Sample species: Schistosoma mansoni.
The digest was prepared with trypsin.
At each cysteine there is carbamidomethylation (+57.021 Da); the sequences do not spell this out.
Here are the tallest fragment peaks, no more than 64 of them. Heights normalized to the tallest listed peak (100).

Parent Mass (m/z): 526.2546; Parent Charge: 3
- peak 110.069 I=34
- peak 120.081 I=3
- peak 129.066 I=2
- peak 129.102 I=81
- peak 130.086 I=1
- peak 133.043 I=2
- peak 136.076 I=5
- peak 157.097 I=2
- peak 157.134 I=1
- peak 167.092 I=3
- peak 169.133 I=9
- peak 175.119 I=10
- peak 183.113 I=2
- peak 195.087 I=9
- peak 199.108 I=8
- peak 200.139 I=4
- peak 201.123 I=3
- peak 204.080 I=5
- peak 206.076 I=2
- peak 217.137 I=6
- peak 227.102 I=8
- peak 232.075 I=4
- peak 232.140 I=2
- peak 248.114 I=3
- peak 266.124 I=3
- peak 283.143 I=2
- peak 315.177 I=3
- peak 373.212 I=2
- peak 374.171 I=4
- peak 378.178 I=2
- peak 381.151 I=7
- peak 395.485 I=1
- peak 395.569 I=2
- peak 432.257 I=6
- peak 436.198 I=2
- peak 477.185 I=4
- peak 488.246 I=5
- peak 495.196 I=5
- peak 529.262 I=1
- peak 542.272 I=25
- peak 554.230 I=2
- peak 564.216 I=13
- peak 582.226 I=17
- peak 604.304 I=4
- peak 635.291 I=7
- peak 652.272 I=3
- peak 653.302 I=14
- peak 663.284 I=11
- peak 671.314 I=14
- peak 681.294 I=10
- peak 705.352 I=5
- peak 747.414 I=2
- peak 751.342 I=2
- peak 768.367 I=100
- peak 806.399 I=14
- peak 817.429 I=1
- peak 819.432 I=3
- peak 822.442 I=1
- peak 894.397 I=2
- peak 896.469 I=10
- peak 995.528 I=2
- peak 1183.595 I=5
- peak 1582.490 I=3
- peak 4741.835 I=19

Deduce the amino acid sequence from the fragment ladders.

Since the precursor at m/z 526.2546 has charge 3+, its neutral mass is 1575.742 Da.

We read the y series from the C-terminus, starting from water plus a proton (19.018):
y1 175.119: +156.101 = R
y2 232.140: +57.021 = G
y4 542.272: +310.132 = tentatively F + Y, order unknown
y5 671.314: +129.042 = E
y6 768.367: +97.053 = P
y7 896.469: +128.102 = K
y8 995.528: +99.059 = V
Last y -> MH+ (whole peptide): 581.22 = an unread stretch

Series: b; read from: N-terminus; start: a proton (1.007):
b2 195.087: +194.080 = tentatively G + H, order unknown
b3 266.124: +71.037 = A
b4 381.151: +115.027 = D
b? 495.196: +114.045 = tentatively N, or G + G
b? 582.226: +87.030 = S
b? 681.294: +99.068 = V

Reading, N- to C-terminus: {194.080}AD{114.045}SVKPE{310.132}GR (unresolved stretches are given as masses).

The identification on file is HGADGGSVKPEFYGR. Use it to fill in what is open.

- HG: calculated 194.080, observed 194.080
- GG: calculated 114.043, observed 114.045
- FY: calculated 310.132, observed 310.132
Total: 1575.743 Da calculated, 1575.742 Da from the precursor.

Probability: 99%
Ions assigned:
* 175.119 = y1 +R
* 232.140 = y2 +G
* 542.272 = y4 +FY
* 671.314 = y5 +E
* 768.367 = y6 +P
* 896.469 = y7 +K
* 995.528 = y8 +V
* 195.087 = b2 +HG
* 266.124 = b3 +A
* 381.151 = b4 +D
* 495.196 = b6 +GG
* 582.226 = b7 +S
* 681.294 = b8 +V
* 378.178 = y3-NH3
* 653.302 = y5-H2O
* 751.342 = y6-NH3
* 248.114 = b3-H2O
* 477.185 = b6-H2O
* 564.216 = b7-H2O
* 663.284 = b8-H2O
* 167.092 = a2
* 554.230 = a7
* 129.066 = internal GA
* 199.108 = internal PE-CO
* 227.102 = internal PE
* 374.171 = internal PEF
* 110.069 = immonium H
* 120.081 = immonium F
* 136.076 = immonium Y